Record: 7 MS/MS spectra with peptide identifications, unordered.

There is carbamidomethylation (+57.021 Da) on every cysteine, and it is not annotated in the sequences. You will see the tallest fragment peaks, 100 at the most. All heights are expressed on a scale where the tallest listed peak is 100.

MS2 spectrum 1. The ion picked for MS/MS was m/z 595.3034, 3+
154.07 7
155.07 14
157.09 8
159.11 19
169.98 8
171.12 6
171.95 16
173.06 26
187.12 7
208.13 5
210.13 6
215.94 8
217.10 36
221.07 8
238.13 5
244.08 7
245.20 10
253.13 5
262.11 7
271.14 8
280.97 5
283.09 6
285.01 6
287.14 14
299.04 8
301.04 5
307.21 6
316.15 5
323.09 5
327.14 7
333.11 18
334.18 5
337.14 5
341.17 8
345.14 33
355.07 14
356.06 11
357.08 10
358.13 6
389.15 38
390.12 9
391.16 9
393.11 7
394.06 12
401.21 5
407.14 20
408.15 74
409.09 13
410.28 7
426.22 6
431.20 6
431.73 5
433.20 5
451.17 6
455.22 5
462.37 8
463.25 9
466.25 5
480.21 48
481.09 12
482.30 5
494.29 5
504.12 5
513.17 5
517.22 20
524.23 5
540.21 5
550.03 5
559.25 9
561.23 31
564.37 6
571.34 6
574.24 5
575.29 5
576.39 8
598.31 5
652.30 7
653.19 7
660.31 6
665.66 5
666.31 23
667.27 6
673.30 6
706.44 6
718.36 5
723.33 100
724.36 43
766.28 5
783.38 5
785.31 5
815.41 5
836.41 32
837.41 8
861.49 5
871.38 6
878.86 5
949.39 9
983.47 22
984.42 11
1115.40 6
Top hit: GNVSQALMFLGWFASR
Posterior probability: 99%
Lower-ranked matches: n/a
Assignments: b2-18 154.07; b2-17 155.07; y1-18 157.09; immonium W 159.11; b2 171.95; y2-18 244.08; b3-18 253.13; y2 262.11; b3 271.14; y3-17 316.15; y3 333.11; b8^2 401.21; y4-17 463.25; y4 480.21; y4 M+1 481.09; b6-17 540.21; b7-18 652.30; y5 666.31; y5 M+1 667.27; y6 723.33; y6 M+1 724.36; b8-18 783.38; y7 836.41; y7 M+1 837.41; y8 983.47; y8 M+1 984.42

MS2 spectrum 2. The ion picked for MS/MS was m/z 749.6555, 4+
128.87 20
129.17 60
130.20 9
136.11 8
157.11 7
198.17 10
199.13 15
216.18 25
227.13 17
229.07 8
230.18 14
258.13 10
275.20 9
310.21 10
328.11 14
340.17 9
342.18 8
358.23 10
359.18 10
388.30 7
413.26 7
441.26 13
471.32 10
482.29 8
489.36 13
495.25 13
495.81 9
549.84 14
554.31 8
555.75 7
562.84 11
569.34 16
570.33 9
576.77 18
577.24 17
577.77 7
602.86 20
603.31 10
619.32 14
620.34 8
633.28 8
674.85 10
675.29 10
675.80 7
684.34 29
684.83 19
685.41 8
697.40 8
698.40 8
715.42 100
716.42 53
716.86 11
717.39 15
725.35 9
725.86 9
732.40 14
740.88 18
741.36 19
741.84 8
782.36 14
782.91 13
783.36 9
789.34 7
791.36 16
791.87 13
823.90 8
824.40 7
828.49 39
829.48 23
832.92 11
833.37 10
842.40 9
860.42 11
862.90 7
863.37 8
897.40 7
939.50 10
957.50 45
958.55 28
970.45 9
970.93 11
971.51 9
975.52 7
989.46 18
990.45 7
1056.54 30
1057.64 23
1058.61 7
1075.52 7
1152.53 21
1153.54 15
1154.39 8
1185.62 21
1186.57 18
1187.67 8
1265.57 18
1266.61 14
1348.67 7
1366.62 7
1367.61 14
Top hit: SKPEIAAHLQEYLTTQEVELPETLKK
Posterior probability: 99%
Lower-ranked matches: n/a
Assignments: immonium Y 136.11; b3^2 157.11; b2 216.18; y2-17 258.13; y2 275.20; y6^2 358.23; y3 388.30; y4-18 471.32; y4 489.36; b11^2 602.86; b7 697.40; y6 715.42; y6 M+1 716.42; b13^2 741.36; b14-18^2 782.36; b14^2 791.36; y7 828.49; y7 M+1 829.48; b15-18^2 832.92; b15^2 842.40; y8-18 939.50; y8 957.50; y8 M+1 958.55; b17^2 970.93; y9 1056.54; y9 M+1 1057.64; b10 1075.52; y10 1185.62; b12 1367.61

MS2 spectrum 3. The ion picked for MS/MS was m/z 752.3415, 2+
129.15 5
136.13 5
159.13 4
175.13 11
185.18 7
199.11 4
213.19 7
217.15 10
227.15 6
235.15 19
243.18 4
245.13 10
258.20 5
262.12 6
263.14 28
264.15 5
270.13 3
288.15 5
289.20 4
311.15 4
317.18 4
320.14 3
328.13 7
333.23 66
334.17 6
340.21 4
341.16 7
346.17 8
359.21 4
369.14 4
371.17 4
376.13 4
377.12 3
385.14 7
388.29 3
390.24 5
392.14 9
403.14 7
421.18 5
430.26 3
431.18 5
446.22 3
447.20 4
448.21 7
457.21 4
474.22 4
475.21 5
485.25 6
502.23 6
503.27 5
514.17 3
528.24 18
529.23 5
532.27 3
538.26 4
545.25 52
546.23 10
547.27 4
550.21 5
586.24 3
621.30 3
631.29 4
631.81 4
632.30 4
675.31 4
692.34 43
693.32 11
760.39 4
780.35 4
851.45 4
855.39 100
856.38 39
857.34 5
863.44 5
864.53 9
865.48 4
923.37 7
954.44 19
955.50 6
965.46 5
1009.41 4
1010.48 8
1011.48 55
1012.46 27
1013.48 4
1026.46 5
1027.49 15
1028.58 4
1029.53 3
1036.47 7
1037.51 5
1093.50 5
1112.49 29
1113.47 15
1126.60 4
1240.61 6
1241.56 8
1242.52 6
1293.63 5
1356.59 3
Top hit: FDETGVYFPDGTR
Posterior probability: 99%
Lower-ranked matches: n/a
Assignments: immonium Y 136.13; y1 175.13; a2 235.15; b2-18 245.13; y2-18 258.20; b2 263.14; y3 333.23; b3 392.14; y4-18 430.26; y4-17 431.18; y4 448.21; b4-18 475.21; y5-17 528.24; y5-17 M+1 529.23; b5-18 532.27; y5 545.25; y5 M+1 546.23; b5 550.21; b6-18 631.29; y6-17 675.31; y6 692.34; y6 M+1 693.32; y7 855.39; y7 M+1 856.38; y8 954.44; y8 M+1 955.50; y9 1011.48; y9 M+1 1012.46; y10 1112.49; y10 M+1 1113.47; y11 1241.56; y11 M+1 1242.52; y12 1356.59

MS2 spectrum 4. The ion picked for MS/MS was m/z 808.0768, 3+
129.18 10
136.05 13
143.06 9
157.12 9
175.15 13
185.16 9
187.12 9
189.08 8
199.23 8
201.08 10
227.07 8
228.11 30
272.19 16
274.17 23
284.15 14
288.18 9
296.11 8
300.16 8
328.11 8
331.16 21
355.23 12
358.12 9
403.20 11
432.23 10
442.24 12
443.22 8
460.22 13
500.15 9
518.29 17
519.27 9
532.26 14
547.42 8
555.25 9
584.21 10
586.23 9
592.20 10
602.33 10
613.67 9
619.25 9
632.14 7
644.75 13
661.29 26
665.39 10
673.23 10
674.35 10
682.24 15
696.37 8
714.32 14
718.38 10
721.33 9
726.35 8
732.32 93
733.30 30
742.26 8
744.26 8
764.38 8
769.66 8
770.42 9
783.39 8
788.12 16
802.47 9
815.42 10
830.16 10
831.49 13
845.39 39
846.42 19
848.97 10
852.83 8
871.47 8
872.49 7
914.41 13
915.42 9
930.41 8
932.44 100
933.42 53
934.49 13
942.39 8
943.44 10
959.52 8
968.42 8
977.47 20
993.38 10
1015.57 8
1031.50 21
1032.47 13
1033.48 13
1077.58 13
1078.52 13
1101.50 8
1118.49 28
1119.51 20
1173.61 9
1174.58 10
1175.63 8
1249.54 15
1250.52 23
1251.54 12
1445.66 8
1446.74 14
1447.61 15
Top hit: STGITPEKYPVMSVSIAEEEVR
Posterior probability: 99%
Lower-ranked matches: n/a
Assignments: immonium Y 136.05; y1-18 157.12; y1 175.15; b2 189.08; b3-18 228.11; y2 274.17; a4 or y5^2 331.16; y3 403.20; a5 432.23; b5-18 442.24; b5 460.22; y4 532.26; y5 661.29; b13^2 696.37; y6-18 or y13-18^2 714.32; y19^3 726.35; y6 732.32; y6 M+1 733.30; y7 845.39; y7 M+1 846.42; y8-18 914.41; y8 932.44; b9-18 959.52; b9 977.47; y9 1031.50; y10-17 1101.50; y10 1118.49; y10 M+1 1119.51; b11 1173.61; y11 1249.54; y13 1445.66

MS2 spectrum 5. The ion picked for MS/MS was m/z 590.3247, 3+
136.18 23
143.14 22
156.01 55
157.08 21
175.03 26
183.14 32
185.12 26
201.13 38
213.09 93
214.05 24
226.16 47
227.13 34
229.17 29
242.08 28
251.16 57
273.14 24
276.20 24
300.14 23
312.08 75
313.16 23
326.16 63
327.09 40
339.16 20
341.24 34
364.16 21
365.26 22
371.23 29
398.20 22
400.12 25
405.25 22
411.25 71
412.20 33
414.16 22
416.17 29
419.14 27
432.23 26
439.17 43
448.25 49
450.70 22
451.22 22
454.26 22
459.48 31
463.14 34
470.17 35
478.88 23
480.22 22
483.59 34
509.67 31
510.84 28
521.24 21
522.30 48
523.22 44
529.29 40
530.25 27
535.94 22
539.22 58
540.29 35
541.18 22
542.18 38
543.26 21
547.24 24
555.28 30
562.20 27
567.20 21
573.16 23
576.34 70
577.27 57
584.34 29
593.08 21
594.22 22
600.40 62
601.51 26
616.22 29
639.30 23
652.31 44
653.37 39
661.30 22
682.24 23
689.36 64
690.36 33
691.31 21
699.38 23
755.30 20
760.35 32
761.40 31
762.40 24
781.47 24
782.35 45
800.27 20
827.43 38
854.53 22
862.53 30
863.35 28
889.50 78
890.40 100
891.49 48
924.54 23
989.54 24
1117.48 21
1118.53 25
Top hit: LHPEVIAEVEIQVVGH
Posterior probability: 99%
Lower-ranked matches: n/a
Assignments: y1 156.01; y2 213.09; b2 251.16; y3 312.08; y4 411.25; y5-18 521.24; y5 539.22; b5 576.34; p-18^3 584.34; y6 652.31; b6 689.36; b6 M+1 690.36; b7 or y14^2 760.35; y7 781.47; b8 889.50; b10 1117.48

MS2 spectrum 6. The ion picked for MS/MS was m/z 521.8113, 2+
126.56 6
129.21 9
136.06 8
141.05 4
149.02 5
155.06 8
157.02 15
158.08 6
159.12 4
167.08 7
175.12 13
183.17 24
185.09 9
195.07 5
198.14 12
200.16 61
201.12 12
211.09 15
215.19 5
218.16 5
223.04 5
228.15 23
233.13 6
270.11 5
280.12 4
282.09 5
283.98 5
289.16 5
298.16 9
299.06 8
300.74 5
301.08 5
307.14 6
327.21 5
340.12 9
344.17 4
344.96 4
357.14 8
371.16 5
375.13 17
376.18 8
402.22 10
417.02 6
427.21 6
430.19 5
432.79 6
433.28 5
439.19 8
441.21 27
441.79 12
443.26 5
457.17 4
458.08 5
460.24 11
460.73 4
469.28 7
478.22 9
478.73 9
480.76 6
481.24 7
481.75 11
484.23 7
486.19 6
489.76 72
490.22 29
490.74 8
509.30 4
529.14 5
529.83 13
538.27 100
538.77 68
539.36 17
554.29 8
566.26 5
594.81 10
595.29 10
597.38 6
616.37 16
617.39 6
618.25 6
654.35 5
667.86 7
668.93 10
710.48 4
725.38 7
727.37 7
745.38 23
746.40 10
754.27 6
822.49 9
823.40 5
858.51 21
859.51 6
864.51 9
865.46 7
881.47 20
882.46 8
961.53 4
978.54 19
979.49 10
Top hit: SPLETLLAAK
Posterior probability: 90%
Lower-ranked matches: n/a
Assignments: y1-18 129.21; a2 157.02; b2-18 167.08; b2 185.09; y2-18 200.16; y2 218.16; a3 270.11; b3-18 280.12; y3 289.16; b3 298.16; y4 402.22; b4 427.21; y9^2 478.22; y6 616.37; y6 M+1 617.39; y7-18 727.37; y7 745.38; y7 M+1 746.40; b7 754.27; y8 858.51; y8 M+1 859.51

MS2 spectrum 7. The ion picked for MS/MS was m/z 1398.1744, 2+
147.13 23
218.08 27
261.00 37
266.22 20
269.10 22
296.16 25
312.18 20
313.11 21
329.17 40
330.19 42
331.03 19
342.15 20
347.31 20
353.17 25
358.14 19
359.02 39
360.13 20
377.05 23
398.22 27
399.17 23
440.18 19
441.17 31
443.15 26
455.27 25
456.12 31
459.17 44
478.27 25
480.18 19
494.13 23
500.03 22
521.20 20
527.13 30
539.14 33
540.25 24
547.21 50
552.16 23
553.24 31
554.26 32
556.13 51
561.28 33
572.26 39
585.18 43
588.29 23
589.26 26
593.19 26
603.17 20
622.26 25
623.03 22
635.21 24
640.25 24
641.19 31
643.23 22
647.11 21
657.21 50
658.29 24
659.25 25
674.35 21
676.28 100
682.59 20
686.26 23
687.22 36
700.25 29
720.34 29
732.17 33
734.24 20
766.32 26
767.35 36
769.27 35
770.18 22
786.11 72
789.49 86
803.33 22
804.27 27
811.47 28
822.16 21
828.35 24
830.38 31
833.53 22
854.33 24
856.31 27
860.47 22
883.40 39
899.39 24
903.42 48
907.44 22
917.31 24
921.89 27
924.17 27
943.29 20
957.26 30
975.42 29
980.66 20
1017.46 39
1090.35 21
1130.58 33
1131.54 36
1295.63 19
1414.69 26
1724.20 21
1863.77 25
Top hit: FTNNESQIECSAGNILDLIESLEAK
Posterior probability: 90%
Lower-ranked matches: n/a
Assignments: y1 147.13; y2 218.08; y3-18 329.17; y4-17 443.15; b4-18 459.17; y5 547.21; b5-17 589.26; y6-17 659.25; y6 676.28; y7 789.49; b7-18 803.33; b7-17 804.27; b8-17 917.31; y9 1017.46; y10 1130.58; y13 1414.69

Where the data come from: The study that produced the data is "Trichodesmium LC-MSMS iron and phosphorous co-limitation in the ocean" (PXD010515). The sample originates from Trichodesmium erythraeum IMS101. Peptides were produced with trypsin as the protease. The spectra were recorded on Orbitrap Fusion. MS2 resolution: low (0.5 m/z tolerance).